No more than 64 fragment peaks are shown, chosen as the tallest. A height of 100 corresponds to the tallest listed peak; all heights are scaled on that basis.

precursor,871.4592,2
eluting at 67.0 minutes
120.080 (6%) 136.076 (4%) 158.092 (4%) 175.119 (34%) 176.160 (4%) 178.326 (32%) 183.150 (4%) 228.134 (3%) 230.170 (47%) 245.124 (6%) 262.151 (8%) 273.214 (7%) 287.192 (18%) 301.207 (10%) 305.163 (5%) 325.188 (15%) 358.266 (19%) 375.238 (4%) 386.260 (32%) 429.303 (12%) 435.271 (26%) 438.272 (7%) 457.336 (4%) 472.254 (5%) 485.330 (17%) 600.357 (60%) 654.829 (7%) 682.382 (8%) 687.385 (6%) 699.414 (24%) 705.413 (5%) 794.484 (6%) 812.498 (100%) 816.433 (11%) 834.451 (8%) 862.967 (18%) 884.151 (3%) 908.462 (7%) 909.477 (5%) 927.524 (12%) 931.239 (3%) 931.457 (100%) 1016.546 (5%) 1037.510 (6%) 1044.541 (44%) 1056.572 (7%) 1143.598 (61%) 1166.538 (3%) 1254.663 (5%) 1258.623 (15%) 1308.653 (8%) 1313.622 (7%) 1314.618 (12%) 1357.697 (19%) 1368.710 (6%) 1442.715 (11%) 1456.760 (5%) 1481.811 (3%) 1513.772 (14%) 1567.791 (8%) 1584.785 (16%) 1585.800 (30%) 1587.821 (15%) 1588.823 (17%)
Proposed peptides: {"AK[TMT6plex]FEELNMDLFR": "very high, 99%"}
PTMs: a TMT 6/10/11-plex tag on K2 | Molecular formula: C76[13C]4H125N18[15N]O22S | Explained intensity: 23% | Bonds covered: 6 of 11 | From protein: Endoplasmic reticulum chaperone BiP (HSPA5, P11021) | Observed mass: 1740.904 Da
Annotation:
| m/z | ion |
|---|---|
| 120.080 | immonium F |
| 158.092 | y1-NH3 |
| 175.119 | y1 |
| 230.170 | whole tag |
| 305.163 | y2-NH3 |
| 429.303 | b2 |
| 435.271 | y3 |
| 705.413 | b4 |
| 816.433 | b5-H2O |
| 834.451 | b5 |
| 908.462 | y7 |
| 1037.510 | y8 |
| 1044.541 | b7-NH3 |
| 1166.538 | y9 |
| 1313.622 | y10 |
| 1567.791 | b11 |

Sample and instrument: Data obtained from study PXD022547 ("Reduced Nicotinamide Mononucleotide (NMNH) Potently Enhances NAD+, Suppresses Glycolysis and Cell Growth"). Biological source: Homo sapiens. The sample: material: cultured cells. The protease here was trypsin. The peptide ions were fragmented by HCD; the mass spectrometer was Orbitrap Fusion Lumos.